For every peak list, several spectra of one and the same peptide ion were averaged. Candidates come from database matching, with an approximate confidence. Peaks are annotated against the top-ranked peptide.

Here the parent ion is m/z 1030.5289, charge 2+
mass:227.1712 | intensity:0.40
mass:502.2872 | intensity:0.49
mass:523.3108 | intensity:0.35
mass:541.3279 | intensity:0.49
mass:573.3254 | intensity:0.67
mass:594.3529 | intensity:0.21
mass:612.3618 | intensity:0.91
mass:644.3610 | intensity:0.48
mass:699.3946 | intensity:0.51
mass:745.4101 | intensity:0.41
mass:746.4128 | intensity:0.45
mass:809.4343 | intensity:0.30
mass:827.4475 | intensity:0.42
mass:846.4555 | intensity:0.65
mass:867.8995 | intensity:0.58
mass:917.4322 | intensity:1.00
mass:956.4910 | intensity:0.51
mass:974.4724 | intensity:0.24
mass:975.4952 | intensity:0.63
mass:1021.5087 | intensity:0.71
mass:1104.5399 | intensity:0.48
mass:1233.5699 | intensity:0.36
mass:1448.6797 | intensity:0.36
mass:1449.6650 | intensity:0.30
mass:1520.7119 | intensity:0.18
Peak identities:
- y6, 502.2872
- y7, 573.3254
- y8, 644.3610
- y9, 745.4101
- y10, 846.4555
- y11, 975.4952
- y12, 1104.5399
- y13, 1233.5699
- y15, 1448.6797
- y19++, 867.8995
- y20++, 917.4322
- b2, 227.1712
- b6, 541.3279
- b7, 612.3618
- b8, 699.3946
- b9, 827.4475
- b10, 956.4910
- b6-H2O, 523.3108
- b7-H2O, 594.3529
- b9-H2O, 809.4343
- precursor-H2O++, 1021.5087
- y15 13C, 1449.6650
Peptide matches:
#1 ILVGSAASQEEETTAAAAAAAK	99%
Modifications: none; Molecular formula: C86H146N24O34; Theoretical neutral mass: 2059.0433 Da; Bond coverage: 13 of 21

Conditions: The sample originates from Zea mays. Fragmentation was carried out by CID.